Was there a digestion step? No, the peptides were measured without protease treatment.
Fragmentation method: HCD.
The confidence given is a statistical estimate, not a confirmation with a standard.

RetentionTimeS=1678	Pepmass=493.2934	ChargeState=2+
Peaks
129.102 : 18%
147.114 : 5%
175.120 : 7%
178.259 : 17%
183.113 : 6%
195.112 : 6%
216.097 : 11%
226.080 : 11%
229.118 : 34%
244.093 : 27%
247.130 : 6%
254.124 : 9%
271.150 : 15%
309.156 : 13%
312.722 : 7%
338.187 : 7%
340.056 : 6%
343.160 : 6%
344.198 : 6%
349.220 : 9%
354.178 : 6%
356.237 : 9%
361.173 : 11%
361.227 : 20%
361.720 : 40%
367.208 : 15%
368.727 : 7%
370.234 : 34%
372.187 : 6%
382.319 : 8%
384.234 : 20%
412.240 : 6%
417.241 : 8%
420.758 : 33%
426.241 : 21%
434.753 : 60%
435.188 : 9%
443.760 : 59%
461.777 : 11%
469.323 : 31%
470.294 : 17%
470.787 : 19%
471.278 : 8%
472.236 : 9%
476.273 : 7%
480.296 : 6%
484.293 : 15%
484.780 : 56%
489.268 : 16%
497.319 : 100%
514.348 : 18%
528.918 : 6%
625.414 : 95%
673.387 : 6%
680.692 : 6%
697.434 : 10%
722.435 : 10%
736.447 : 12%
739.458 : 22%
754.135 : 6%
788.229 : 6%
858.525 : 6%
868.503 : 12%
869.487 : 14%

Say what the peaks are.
{"247.130": "y2", "361.173": "y3", "489.268": "y4", "271.150": "b2", "384.234": "b3", "497.319": "b4", "625.414": "b5", "739.458": "b6", "370.234": "b6^2", "868.503": "b7", "434.753": "b7^2", "229.118": "y2-H2O", "343.160": "y3-H2O", "472.236": "y4-NH3", "697.434": "y6-H2O", "349.220": "y6-H2O^2", "254.124": "b2-NH3", "367.208": "b3-NH3", "480.296": "b4-NH3", "722.435": "b6-NH3", "361.227": "b6-H2O^2", "361.720": "b6-NH3^2", "426.241": "b7-NH3^2", "356.237": "a3", "469.323": "a4", "484.293": "prec-H2O^2", "484.780": "prec-NH3^2", "216.097": "NE-CO internal", "244.093": "NE internal", "354.178": "KNE-H2O internal", "372.187": "KNE internal"}

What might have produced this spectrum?
NRIIKNEV
Reliability: 0.99

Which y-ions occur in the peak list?
y2, y3 and y4.

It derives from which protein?
Large ribosomal subunit protein eL14 (RPL14, P50914), residues 120 to 127.

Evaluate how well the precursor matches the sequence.
Since the calculated m/z is 493.2931, the error works out to +0.6 ppm.